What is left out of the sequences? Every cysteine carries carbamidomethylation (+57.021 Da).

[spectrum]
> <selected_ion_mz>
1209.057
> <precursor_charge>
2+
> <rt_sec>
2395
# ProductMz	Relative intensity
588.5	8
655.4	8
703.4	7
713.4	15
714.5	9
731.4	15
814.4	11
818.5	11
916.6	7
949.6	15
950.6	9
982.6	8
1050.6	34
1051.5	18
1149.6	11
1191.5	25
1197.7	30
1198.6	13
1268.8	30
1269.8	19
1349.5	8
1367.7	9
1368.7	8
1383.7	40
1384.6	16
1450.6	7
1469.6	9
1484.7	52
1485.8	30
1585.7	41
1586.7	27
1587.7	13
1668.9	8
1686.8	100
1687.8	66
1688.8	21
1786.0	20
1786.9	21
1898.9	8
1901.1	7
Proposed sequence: GDGSAMLVTTTDAFTMDDLLSGAK
Estimated confidence: near certain
Modifications: none; Calculated monoisotopic mass: 2416.1138 Da; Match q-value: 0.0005; Species: Mycobacterium tuberculosis; Neutral mass: 2416.099 Da
Peak identities:
| m/z | ion |
|---|---|
| 1686.8 | y16 |
| 1687.8 | y16 isotope |
| 1484.7 | y14 |
| 1585.7 | y15 |
| 1383.7 | y13 |
| 1050.6 | y10 |
| 1197.7 | y11 |
| 1485.8 | y14 isotope |
| 1268.8 | y12 |
| 1586.7 | y15 isotope |
| 1786.9 | y17 isotope |
| 1786.0 | y17 |
| 1269.8 | y12 isotope |
| 1051.5 | y10 isotope |
| 1384.6 | y13 isotope |
| 731.4 | b8 |
| 949.6 | y9 |
| 713.4 | b8-H2O |
| 1198.6 | y11 isotope |
| 818.5 | y8 |
| 1149.6 | b12 |
| 814.4 | b9-H2O |
| 950.6 | y9 isotope |
| 1367.7 | b14 |
| 1668.9 | y16-H2O |
| 1368.7 | b14 isotope |
| 588.5 | y6 |
| 1898.9 | y18 |
| 1349.5 | b14-H2O |
| 1450.6 | b15-H2O |
| 916.6 | b10-NH3 |

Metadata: Organism: Mycobacterium tuberculosis variant bovis BCG. Vesicle proteins (10 µg) separated by 12% SDS-PAGE, Coomassie stained, 4 gel pieces per lane excised, reduced, alkylated, trypsin in-gel digested; nanoLC-MS/MS on Orbitrap Velos Pro with Advance UHPLC. Recorded for this sample: strain: BCG; material: membrane vesicles; extract: SDS-PAGE in-gel tryptic digest. Enzyme used for proteolysis: trypsin. MS/MS acquired on LTQ Orbitrap Velos Pro. Fragment tolerance: 0.5 m/z.